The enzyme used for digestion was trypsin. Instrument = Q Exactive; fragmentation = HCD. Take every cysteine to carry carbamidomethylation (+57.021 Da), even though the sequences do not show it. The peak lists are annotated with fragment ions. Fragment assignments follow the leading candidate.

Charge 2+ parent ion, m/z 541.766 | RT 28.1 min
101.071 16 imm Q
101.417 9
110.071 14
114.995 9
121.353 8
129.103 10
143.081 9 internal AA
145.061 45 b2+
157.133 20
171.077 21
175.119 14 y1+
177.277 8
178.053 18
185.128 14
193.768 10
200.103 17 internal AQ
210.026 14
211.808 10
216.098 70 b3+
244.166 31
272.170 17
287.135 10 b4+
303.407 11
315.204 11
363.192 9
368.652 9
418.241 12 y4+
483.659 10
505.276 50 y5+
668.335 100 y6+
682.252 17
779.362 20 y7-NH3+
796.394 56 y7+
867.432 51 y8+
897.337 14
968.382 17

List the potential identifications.
SGAAQYSSGVR
Match confidence: 0.99